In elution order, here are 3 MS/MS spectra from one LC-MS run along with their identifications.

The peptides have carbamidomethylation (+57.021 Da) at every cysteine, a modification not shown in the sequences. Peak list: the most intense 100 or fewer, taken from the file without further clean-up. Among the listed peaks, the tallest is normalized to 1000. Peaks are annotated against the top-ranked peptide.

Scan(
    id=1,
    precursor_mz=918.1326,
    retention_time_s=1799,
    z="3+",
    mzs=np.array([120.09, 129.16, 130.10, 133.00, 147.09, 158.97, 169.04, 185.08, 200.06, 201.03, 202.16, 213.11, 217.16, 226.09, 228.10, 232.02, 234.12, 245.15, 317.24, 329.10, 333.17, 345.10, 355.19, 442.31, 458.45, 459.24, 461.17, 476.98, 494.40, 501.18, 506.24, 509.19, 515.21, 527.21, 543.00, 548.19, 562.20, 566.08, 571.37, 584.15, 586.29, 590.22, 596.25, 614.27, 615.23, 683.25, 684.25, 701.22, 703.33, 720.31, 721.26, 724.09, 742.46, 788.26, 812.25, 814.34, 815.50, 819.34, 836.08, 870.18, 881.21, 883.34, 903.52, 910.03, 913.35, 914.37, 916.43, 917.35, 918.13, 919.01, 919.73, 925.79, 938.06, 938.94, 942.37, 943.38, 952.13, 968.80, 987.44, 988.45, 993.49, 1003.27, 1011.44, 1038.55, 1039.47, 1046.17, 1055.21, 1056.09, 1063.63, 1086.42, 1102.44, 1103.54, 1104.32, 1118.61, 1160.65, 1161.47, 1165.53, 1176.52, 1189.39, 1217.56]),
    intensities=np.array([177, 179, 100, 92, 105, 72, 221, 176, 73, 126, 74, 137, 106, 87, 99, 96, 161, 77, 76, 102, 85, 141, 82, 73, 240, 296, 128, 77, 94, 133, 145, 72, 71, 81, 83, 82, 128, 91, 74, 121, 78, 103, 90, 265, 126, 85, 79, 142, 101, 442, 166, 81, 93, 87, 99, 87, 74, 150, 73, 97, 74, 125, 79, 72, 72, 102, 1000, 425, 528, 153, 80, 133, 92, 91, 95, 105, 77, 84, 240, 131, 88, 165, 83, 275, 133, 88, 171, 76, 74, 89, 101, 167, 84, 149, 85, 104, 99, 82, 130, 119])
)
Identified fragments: imm(F) 120.09, y1 147.09, b2-H2O 226.09, y2 234.12, y3 333.17, y4 461.17, y10^2 494.40, b5 501.18, b10^2 515.21, y5 562.20, b6-H2O 596.25, b6 614.27, b6 isotope 615.23, b7 701.22, y7-NH3 703.33, y7 720.31, y7 isotope 721.26, b8 814.34, y8 819.34, b16^2 883.34, b17-H2O^2 910.03, b9 942.37, y10 987.44, y10 isotope 988.45, b10-H2O 1011.44, y11 1102.44, b11 1176.52, y12 1189.39
Ranked matches: {"N(deam)KGTVISLQSFLCNSDAPVGTTQVSK": 0.95}
PTMs: deamidation on N1
Precursor error: +0.4 ppm
Explained intensity: 29%
Species: Drosophila melanogaster
Residues the ladder does not order: N1-V5, L12-N14, A17-P18, G20-T21

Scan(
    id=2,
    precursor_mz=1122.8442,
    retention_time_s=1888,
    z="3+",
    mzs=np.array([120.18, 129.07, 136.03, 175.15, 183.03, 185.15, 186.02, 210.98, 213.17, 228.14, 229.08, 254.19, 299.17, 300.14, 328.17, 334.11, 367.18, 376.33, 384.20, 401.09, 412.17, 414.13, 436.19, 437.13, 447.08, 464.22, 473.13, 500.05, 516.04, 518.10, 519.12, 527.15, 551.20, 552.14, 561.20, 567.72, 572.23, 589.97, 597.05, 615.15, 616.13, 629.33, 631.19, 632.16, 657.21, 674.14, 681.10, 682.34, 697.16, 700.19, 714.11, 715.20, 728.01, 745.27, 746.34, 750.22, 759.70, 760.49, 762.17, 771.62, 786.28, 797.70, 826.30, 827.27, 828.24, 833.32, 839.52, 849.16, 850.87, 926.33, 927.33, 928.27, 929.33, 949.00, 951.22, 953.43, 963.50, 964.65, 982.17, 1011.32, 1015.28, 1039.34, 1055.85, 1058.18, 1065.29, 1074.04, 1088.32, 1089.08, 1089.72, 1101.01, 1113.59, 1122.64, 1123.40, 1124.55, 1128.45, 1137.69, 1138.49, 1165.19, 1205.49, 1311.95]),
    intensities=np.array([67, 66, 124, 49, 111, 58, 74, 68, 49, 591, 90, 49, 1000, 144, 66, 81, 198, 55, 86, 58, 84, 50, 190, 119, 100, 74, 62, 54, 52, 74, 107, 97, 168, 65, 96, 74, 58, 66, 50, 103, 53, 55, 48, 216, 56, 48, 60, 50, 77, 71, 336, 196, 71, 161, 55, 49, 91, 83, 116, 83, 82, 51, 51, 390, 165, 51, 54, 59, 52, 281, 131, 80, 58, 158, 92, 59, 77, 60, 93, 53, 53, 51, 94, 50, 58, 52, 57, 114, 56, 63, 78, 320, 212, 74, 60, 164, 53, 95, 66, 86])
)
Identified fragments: imm(F) 120.18, y1-H2O 129.07, imm(Y) 136.03, b2 228.14, b3 299.17, a4 384.20, b4 412.17, y6^2 414.13, y3 436.19, b5 527.15, y4 551.20, y4 isotope 552.14, y5 714.11, y5 isotope 715.20, b7 745.27, b7 isotope 746.34, y6 827.27, y6 isotope 828.24, y7 926.33, y7 isotope 927.33, y20^2 1205.49, y22^2 1311.95
Ranked matches: {"INAIDFAPN(deam)GEHLISCSEDDQIVIYDCEK": 0.90}
PTMs: deamidation on N9
Precursor error: +1.2 ppm
Explained intensity: 41%
Species: Drosophila melanogaster
Residues the ladder does not order: I1-N2, F6-A7, P8-N9, G10-I22, C27-K29

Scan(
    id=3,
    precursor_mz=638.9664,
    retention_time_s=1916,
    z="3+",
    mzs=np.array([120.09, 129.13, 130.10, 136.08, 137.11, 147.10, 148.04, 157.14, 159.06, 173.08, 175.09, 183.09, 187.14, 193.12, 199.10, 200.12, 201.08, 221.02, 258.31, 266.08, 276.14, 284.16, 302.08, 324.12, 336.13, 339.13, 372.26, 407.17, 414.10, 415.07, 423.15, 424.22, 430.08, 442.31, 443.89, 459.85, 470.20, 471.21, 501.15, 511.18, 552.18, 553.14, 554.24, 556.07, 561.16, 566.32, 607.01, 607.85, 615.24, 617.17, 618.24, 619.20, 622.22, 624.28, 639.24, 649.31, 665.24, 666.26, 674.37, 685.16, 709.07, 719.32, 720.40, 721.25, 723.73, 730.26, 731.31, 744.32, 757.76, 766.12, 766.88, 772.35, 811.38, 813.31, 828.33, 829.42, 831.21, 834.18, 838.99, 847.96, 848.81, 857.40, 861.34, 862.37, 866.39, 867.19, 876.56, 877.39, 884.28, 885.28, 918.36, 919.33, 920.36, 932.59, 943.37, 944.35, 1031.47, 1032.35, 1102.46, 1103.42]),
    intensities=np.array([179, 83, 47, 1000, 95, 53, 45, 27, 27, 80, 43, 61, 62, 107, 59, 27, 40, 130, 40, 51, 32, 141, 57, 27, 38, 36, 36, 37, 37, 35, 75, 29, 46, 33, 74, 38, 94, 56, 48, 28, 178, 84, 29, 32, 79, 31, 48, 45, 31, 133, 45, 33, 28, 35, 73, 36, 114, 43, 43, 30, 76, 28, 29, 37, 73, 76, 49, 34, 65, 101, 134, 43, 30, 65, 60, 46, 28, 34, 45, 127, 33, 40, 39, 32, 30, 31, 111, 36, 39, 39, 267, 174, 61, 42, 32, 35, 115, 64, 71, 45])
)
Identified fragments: imm(F) 120.09, y1-H2O 129.13, imm(Y) 136.08, y1 147.10, imm(W) 159.06, a2 193.12, b2 221.02, y2-H2O 266.08, y2 284.16, y3 470.20, y9^2 552.18, b5 556.07, y4 617.17, y4 isotope 618.24, b6 685.16, y5 730.26, y13^2 766.12, b7 813.31, y14^2 847.96, y6 861.34, y15^2 876.56, b8 884.28, y7 918.36, y7 isotope 919.33, y8 1031.47, y8 isotope 1032.35, y9 1102.46, y9 isotope 1103.42
Ranked matches: {"YGYN(deam)GEQALGMLFWHK": 0.95}
PTMs: deamidation on N4
Precursor error: +0.2 ppm
Explained intensity: 52%
Residues the ladder does not order: N4-G5

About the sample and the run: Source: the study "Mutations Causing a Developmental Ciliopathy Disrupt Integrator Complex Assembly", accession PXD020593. The study covers Drosophila melanogaster and Homo sapiens. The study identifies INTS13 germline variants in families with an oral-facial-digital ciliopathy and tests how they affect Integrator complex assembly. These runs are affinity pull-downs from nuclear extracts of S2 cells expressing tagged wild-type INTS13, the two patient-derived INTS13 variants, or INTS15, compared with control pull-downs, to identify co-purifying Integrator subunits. Experimental condition: strain: S2. Enzyme: trypsin. Tandem mass spectra were obtained on Orbitrap Fusion. Fragments were measured at unit resolution, so match them within 0.5 m/z.